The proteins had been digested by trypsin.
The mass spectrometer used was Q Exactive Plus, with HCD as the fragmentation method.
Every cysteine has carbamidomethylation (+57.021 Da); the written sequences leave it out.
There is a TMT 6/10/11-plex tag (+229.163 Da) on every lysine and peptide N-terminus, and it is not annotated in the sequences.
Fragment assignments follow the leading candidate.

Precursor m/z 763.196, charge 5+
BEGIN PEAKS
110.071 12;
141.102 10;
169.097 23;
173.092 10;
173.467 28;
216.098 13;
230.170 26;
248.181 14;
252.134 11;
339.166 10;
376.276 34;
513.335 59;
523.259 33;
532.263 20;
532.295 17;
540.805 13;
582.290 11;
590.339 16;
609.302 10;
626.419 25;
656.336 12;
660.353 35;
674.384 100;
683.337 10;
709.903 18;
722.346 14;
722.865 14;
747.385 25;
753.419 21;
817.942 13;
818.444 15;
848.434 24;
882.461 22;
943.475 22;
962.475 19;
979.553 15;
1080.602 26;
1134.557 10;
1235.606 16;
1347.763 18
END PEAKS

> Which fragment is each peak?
[(674.384, "y10 2+"), (513.335, "y2"), (660.353, "b4"), (376.276, "y1"), (230.170, "intact tag"), (1080.602, "y7"), (626.419, "y3"), (747.385, "b5"), (848.434, "b6"), (169.097, "AP internal"), (882.461, "y14 2+"), (753.419, "y12 2+"), (962.475, "b7"), (1347.763, "y10"), (709.903, "y11 2+"), (532.295, "b3"), (1235.606, "b10"), (590.339, "y8 2+"), (818.444, "y13 2+ isotope"), (979.553, "y6"), (540.805, "y7 2+"), (817.942, "y13 2+"), (216.098, "SQ internal"), (110.071, "imm H"), (1134.557, "b9"), (141.102, "AP-CO internal"), (173.092, "TA internal")]

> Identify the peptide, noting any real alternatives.
SSQQSTNTATPTASAATTIEESAPAVTSEHIHK [99%]

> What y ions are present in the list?
y1, y2, y3, y6, y7, y8, y10, y11, y12, y13 and y14.

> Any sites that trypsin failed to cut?
None were missed.

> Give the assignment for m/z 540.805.
Peak at m/z 540.805, assigned y7 2+: the last 7 residues (TSEHIHK), charge 2+.